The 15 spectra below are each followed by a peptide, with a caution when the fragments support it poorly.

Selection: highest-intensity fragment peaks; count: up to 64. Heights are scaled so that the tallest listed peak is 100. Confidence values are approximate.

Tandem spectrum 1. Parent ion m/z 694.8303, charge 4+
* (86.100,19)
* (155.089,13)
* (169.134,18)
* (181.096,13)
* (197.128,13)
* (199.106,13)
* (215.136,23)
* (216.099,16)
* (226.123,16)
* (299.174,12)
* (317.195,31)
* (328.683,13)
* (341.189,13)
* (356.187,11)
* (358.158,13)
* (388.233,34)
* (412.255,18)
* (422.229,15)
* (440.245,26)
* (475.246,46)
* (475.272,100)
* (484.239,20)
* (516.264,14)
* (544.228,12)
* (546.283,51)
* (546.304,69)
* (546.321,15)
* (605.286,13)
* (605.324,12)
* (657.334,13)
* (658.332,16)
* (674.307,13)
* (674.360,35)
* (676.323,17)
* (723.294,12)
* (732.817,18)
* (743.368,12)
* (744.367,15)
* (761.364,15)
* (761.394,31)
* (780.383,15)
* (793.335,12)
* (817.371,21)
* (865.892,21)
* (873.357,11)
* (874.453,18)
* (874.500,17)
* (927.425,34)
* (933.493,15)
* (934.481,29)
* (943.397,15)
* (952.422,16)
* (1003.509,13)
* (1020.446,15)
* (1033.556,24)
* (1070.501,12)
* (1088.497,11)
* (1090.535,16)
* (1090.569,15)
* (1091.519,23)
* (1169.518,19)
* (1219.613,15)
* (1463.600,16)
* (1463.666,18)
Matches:
  ATAPVPTVGEGYGYGHESELSQASAAAR	90%
Ion assignments: 226.123 b3-H2O | 317.195 y3 | 328.683 y7-H2O++ | 388.233 y4 | 412.255 a5 | 440.245 b5 | 484.239 internal-PTVGE | 546.304 y6 | 657.334 y7-NH3 | 674.360 y7 | 743.368 y8-H2O | 744.367 y8-NH3 | 761.394 y8 | 817.371 y16++ | 927.425 y18++ | 1003.509 y10 | 1020.446 y20++ | 1090.535 y11 | 1219.613 y12

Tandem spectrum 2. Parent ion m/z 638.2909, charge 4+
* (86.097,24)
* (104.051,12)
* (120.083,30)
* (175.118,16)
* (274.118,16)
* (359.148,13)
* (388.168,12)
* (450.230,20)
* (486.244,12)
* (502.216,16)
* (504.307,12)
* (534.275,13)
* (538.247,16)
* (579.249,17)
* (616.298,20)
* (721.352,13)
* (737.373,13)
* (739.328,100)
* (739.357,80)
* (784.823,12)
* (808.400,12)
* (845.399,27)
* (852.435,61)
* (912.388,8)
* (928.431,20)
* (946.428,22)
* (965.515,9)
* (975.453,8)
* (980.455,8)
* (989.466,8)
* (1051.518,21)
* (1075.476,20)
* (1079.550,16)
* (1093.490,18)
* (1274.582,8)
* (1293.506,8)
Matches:
  FPEELTQTFMSC[Carbamidomethyl]NLITGMFQR	90%
Ion assignments: 86.097 immonium L/I | 104.051 immonium M | 120.083 immonium F | 175.118 y1 | 616.298 b5 | 721.352 y6-H2O | 739.357 y6 | 845.399 b7 | 852.435 y7 | 928.431 b8-H2O | 946.428 b8 | 965.515 y8 | 1079.550 y9

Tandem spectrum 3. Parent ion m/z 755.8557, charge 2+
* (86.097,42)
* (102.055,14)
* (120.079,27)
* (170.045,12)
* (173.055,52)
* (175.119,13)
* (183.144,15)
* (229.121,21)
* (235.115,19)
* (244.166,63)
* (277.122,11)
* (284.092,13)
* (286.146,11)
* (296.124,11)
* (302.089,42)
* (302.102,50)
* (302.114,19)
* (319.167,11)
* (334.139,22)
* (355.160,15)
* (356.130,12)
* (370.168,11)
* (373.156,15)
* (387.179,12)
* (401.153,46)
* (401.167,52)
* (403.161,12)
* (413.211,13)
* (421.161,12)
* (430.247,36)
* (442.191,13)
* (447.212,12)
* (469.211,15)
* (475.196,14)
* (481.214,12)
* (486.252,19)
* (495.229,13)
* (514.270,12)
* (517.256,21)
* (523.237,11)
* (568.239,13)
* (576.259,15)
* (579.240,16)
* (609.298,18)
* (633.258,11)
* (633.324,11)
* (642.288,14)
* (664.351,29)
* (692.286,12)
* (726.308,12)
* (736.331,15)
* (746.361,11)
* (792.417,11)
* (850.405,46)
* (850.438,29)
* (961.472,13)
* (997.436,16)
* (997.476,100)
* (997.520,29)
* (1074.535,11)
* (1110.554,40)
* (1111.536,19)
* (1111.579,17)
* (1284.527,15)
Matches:
  GDEVIFGEFSWPK	99%
Ion assignments: 86.097 immonium L/I | 102.055 immonium E | 120.079 immonium F | 173.055 b2 | 244.166 y2 | 284.092 b3-H2O | 302.102 b3 | 334.139 internal-FGE | 401.167 b4 | 413.211 y3-NH3 | 430.247 y3 | 664.351 y5 | 850.405 y7 | 997.476 y8 | 1110.554 y9

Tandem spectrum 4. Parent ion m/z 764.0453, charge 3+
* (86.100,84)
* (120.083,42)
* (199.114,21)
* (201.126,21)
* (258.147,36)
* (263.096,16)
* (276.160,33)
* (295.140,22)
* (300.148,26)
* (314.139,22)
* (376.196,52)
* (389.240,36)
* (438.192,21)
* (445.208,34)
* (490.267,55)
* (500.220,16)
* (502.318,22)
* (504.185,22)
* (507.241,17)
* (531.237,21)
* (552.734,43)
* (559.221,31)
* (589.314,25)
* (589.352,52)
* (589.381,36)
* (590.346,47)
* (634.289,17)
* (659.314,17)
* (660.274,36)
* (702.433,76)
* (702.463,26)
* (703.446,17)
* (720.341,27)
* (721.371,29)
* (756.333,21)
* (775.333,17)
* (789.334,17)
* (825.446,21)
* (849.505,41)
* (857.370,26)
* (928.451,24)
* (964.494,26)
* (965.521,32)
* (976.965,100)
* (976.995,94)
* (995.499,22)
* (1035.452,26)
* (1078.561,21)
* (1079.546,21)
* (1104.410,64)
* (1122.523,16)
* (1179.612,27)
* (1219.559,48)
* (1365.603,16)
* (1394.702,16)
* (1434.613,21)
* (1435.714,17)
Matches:
  [Gln->pyro-Glu]-QIIPPGFC[Carbamidomethyl]TNTNDFLSLLEK	99%
Ion assignments: 120.083 immonium F | 258.147 y2-H2O | 276.160 y2 | 389.240 y3 | 502.318 y4 | 589.352 y5 | 660.274 internal-PPGFC[Carbamidomethyl]T | 702.433 y6 | 849.505 y7 | 928.451 y16++ | 976.965 y17++ | 1078.561 y9 | 1179.612 y10 | 1394.702 y12

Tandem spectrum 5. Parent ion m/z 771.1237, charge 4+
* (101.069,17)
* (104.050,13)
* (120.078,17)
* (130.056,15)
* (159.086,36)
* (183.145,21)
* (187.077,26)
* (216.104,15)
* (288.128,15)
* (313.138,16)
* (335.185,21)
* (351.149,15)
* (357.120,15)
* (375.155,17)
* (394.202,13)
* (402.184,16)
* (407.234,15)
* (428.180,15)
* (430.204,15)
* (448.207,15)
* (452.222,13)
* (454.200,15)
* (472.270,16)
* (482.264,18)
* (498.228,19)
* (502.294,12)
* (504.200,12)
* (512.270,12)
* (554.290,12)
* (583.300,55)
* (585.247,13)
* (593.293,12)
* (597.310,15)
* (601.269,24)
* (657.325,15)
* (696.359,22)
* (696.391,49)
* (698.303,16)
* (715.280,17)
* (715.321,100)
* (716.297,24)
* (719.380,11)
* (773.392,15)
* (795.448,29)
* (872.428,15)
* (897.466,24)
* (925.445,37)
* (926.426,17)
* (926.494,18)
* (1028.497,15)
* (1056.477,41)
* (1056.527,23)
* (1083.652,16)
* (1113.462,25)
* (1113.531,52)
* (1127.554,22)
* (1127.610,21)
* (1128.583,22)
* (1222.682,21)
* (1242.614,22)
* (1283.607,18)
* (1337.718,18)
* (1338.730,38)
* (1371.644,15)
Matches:
  ERWENPLMGWASTADPLSNMVLTFSTK	90%
Ion assignments: 104.050 immonium M | 120.078 immonium F | 335.185 y3 | 482.264 y4 | 512.270 y9-NH3++ | 583.300 y5 | 601.269 b4 | 696.391 y6 | 698.303 b5-NH3 | 715.321 b5 | 795.448 y7 | 925.445 b7 | 926.494 y8 | 1028.497 a8 | 1056.477 b8 | 1113.531 b9 | 1127.554 y10 | 1337.718 y12

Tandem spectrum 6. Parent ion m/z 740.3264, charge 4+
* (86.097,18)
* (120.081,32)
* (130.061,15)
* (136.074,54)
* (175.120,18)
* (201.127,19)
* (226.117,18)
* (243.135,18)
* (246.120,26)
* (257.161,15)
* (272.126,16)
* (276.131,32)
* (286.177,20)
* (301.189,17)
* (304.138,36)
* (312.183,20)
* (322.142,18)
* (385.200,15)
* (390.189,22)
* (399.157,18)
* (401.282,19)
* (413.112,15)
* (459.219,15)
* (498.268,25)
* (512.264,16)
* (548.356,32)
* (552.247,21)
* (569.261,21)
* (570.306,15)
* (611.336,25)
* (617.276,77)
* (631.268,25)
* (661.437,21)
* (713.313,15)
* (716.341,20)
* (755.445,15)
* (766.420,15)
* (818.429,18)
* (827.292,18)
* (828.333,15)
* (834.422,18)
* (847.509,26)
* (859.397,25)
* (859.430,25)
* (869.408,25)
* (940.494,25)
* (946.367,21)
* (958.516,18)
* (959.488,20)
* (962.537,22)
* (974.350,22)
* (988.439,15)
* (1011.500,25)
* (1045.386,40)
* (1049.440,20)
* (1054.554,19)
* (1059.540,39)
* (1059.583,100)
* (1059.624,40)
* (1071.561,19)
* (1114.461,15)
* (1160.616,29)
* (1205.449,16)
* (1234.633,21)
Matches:
  DEGLHC[Carbamidomethyl]DFAC[Carbamidomethyl]LMFQYLVNKPSEER	90%
Ion assignments: 86.097 immonium L/I | 120.081 immonium F | 136.074 immonium Y | 175.120 y1 | 552.247 b5 | 617.276 y5 | 827.292 b7 | 859.430 y7 | 940.494 y8-H2O | 946.367 a8 | 974.350 b8 | 1045.386 b9 | 1054.554 y9-NH3 | 1071.561 y9 | 1205.449 b10 | 1234.633 y10

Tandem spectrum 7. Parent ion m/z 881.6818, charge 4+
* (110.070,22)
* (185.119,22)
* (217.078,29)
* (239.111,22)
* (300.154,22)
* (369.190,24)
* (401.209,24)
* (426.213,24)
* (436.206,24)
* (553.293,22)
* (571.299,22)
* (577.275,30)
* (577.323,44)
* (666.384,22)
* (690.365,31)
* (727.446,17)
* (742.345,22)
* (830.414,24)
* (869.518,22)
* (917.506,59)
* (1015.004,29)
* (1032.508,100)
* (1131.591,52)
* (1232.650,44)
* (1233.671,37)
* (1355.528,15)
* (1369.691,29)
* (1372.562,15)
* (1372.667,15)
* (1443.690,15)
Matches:
  GTLDALLAGERDPWTVSSEGVHTVDQVLSEVSR	60%
Ion assignments: 110.070 immonium H | 300.154 internal-LDA | 553.293 b6-H2O | 571.299 b6 | 666.384 b7-H2O | 690.365 y6 | 917.506 y8 | 1015.004 y19++ | 1032.508 y9 | 1131.591 y10 | 1232.650 y11 | 1369.691 y12

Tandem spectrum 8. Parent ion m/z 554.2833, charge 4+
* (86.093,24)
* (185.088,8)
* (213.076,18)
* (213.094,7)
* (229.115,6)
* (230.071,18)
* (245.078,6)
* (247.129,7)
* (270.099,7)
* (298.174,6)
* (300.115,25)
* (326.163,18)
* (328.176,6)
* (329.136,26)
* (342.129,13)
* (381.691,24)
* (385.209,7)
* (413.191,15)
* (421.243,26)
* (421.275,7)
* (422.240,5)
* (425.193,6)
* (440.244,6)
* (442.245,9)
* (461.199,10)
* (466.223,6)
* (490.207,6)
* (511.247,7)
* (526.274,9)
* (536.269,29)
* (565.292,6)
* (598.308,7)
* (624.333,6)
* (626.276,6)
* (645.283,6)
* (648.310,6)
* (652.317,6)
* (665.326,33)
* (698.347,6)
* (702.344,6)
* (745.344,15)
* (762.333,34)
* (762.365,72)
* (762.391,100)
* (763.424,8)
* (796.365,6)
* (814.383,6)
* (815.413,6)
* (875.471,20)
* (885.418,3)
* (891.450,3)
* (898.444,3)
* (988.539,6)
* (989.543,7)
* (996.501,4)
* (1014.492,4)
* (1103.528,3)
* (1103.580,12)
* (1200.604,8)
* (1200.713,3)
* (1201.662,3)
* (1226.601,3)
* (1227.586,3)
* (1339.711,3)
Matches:
  NDVLDSLGISPDLLPEDFVR	90%
Ion assignments: 298.174 internal-ISP | 342.129 internal-PED | 381.691 y6++ | 626.276 b6-H2O | 648.310 y5-NH3 | 665.326 y5 | 745.344 y6-NH3 | 762.391 y6 | 814.383 b8 | 875.471 y7 | 988.539 y8 | 996.501 b10-H2O | 1014.492 b10 | 1103.580 y9 | 1200.604 y10 | 1226.601 b12

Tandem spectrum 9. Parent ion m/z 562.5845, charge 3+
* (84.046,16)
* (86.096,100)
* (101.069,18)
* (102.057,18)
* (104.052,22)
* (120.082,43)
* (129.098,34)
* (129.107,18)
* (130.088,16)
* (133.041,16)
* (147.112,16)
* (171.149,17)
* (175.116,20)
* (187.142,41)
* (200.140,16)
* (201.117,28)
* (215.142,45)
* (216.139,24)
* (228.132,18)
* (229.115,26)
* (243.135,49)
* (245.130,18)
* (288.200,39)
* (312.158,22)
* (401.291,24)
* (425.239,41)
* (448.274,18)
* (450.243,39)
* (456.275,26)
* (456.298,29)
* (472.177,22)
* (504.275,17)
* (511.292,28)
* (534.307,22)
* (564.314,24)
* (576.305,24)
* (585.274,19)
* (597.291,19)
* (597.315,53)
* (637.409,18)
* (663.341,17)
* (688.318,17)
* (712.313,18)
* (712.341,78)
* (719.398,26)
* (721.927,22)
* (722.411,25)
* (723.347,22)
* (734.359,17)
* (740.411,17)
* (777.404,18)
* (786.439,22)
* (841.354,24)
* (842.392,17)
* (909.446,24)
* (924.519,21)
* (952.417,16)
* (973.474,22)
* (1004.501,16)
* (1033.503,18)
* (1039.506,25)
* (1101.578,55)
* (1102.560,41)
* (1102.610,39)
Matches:
  ELC[Carbamidomethyl]SLNQEDFFQR	90%
Ion assignments: 86.096 immonium L/I | 120.082 immonium F | 175.116 y1 | 215.142 a2 | 243.135 b2 | 450.243 y3 | 585.274 b5-H2O | 597.315 y4 | 712.341 y5 | 952.417 y7-NH3

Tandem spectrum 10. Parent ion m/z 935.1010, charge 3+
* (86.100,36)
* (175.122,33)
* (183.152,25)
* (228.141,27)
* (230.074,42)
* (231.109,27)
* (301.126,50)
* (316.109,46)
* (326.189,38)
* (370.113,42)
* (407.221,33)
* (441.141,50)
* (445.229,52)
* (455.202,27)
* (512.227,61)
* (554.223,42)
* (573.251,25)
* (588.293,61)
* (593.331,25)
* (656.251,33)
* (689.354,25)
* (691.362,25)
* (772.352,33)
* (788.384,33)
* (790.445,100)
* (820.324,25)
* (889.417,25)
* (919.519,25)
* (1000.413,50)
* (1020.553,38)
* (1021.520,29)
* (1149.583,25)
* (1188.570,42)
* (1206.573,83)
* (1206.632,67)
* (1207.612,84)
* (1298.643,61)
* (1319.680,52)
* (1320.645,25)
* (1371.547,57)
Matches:
  NDAPEEAGEGC[Carbamidomethyl]VAAILGETEVQQFLR	90%
Ion assignments: 175.122 y1 | 230.074 b2 | 656.251 b6 | 790.445 y6 | 1020.553 y8 | 1149.583 y9 | 1206.632 y10 | 1319.680 y11 | 1371.547 b14

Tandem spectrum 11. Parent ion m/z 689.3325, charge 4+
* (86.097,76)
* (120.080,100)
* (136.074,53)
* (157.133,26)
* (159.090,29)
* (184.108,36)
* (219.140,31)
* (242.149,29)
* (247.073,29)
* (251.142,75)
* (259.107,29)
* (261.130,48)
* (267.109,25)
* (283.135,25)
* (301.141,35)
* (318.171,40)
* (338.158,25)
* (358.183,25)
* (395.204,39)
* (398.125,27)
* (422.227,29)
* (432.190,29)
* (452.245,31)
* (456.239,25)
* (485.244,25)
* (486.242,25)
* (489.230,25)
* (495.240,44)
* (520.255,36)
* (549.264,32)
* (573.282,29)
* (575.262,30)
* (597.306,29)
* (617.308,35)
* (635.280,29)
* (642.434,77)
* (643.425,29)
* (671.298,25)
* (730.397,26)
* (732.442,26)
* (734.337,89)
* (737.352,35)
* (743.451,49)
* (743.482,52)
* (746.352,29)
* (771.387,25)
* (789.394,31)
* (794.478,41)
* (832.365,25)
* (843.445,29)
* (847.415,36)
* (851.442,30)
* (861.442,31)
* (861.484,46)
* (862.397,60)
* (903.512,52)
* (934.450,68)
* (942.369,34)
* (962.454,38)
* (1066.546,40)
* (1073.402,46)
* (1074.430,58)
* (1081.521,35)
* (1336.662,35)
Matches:
  QC[Carbamidomethyl]IDKDC[Carbamidomethyl]LHIQKEISPATPNMQK	60%
Ion assignments: 86.097 immonium L/I | 395.204 y7++ | 520.255 y4 | 617.308 y5 | 771.387 y7-H2O | 789.394 y7

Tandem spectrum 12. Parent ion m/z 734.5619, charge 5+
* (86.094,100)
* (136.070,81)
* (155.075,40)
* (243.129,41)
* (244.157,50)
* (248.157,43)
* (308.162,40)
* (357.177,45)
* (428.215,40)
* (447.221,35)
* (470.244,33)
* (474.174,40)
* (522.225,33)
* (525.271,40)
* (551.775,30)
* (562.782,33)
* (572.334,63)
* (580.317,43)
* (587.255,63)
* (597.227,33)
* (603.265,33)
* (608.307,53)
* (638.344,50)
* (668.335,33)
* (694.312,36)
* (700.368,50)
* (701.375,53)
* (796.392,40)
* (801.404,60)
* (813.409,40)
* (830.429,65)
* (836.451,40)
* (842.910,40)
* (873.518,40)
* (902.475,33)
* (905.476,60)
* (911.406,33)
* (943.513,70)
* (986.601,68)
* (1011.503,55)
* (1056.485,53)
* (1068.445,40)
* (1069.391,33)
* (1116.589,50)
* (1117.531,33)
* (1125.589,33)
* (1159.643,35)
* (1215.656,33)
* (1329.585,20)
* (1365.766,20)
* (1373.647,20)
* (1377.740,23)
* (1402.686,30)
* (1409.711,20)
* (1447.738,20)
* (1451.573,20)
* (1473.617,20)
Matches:
  VVDNPIYLSDMGAALTGAESHELQDVLEETNIPK	60%
Ion assignments: 86.094 immonium L/I | 357.177 internal-LQD | 428.215 b4 | 525.271 b5 | 572.334 y5 | 638.344 b6 | 701.375 y6 | 801.404 b7 | 813.409 y7-NH3 | 830.429 y7 | 943.513 y8

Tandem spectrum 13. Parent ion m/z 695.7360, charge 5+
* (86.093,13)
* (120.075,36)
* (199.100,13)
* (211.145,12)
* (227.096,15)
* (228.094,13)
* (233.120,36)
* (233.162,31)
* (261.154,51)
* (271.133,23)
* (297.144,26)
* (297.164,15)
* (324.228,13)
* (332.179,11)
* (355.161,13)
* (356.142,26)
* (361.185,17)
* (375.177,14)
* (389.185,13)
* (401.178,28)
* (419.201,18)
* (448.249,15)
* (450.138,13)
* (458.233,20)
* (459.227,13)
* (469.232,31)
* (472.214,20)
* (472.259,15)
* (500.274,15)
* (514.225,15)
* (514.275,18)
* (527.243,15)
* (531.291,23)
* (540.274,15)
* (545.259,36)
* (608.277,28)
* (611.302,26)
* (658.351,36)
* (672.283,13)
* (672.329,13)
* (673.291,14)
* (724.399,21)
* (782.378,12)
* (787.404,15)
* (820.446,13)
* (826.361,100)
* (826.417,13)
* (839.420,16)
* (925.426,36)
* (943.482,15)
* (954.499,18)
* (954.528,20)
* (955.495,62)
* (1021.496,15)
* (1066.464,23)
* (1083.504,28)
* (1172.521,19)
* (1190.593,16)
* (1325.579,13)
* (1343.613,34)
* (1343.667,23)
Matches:
  IFVGNVDGADTTPEELAALFAPYGTVMSC[Carbamidomethyl]AVMK	60%
Ion assignments: 233.162 a2 | 356.142 internal-PEE | 389.185 internal-GTVM | 469.232 internal-PEEL | 531.291 b5 | 611.302 internal-PEELAA | 826.361 y7 | 925.426 y8 | 1021.496 y19-NH3++ | 1066.464 y10-NH3 | 1083.504 y10 | 1343.613 y12

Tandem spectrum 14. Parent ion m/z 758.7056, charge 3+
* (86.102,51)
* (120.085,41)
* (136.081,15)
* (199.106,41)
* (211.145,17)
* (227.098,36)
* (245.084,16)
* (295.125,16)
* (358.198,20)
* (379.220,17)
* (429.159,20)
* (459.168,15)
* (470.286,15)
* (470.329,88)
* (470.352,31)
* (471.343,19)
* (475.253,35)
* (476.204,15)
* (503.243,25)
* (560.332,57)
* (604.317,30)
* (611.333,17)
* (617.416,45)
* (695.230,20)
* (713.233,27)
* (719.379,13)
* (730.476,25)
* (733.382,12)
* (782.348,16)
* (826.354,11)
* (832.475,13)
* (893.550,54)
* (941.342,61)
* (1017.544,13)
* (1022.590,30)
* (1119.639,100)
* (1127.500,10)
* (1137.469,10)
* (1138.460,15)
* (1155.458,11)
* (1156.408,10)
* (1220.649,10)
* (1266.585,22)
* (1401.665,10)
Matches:
  FGYDDDLDLTPEYLFPLLK	90%
Ion assignments: 199.106 internal-TP | 459.168 internal-DDDL | 470.329 y4 | 503.243 internal-PEYL | 560.332 y9++ | 695.230 b6-H2O | 713.233 b6 | 730.476 y6 | 893.550 y7 | 941.342 b8 | 1022.590 y8 | 1119.639 y9 | 1137.469 b10-H2O | 1155.458 b10

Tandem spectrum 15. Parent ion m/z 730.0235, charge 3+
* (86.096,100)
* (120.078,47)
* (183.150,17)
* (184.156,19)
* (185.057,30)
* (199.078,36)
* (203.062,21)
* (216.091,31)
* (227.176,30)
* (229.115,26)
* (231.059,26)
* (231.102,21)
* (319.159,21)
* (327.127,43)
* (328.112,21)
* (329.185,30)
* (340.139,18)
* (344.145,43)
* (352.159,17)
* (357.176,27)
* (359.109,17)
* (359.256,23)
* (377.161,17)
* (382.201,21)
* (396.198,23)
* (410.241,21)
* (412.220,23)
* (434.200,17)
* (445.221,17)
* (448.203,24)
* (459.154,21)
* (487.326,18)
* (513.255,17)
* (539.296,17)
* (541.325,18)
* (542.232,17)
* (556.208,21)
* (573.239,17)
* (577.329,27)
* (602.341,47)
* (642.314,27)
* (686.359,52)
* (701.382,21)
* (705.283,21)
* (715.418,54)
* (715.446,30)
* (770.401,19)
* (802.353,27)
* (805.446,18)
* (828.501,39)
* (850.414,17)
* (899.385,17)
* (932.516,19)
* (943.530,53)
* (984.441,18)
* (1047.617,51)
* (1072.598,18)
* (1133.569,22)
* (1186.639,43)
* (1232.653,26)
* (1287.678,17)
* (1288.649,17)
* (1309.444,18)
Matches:
  DDLDVTELTNEDLLDQLVK	99%
Ion assignments: 86.096 immonium L/I | 203.062 a2 | 231.059 b2 | 344.145 b3 | 357.176 internal-LDQ | 487.326 y4 | 602.341 y5 | 715.446 y6 | 943.530 y8 | 984.441 b9-H2O | 1072.598 y9 | 1186.639 y10 | 1287.678 y11

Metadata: Source organism: Homo sapiens. The protease used was trypsin. Spectra from TripleTOF 5600.